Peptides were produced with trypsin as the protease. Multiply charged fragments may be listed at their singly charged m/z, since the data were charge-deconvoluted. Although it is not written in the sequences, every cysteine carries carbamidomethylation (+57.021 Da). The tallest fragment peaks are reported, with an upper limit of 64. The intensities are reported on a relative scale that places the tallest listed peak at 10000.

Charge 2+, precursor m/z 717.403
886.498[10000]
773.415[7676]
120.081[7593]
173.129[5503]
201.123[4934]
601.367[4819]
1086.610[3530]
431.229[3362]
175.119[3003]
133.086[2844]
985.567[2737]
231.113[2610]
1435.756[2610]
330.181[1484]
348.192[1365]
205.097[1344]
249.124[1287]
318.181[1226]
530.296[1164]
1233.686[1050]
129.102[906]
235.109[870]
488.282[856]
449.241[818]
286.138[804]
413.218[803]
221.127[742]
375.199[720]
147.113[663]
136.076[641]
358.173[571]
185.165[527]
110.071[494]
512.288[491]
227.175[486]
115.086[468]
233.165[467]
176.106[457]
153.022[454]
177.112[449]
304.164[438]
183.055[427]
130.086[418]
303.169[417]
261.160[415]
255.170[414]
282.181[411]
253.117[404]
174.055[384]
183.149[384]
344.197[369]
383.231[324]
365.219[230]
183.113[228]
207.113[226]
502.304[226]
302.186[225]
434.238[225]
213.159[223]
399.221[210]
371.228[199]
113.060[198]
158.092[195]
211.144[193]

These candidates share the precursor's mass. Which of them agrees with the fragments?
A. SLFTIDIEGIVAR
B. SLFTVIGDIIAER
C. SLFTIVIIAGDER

SLFTVIGDIIAER, choice B.

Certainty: confident, 99%
Fragment annotation:
120.081	Imm-F
158.092	y1-NH3
173.129	a2
175.119	y1
183.113	b2-H2O
185.165	internal VI-CO
201.123	b2
213.159	internal VI
221.127	internal FT-CO
227.175	internal II
231.113	internal FT-H2O
233.165	internal LF-CO
249.124	internal FT
261.160	internal LF
286.138	internal IGD
304.164	y2
330.181	b3-H2O
348.192	b3
358.173	y3-NH3
371.228	internal TVIG
375.199	y3
399.221	internal IGDI
431.229	b4-H2O
449.241	b4
488.282	y4
530.296	b5-H2O
601.367	y5
773.415	y7
886.498	y8
985.567	y9
1086.610	y10
1233.686	y11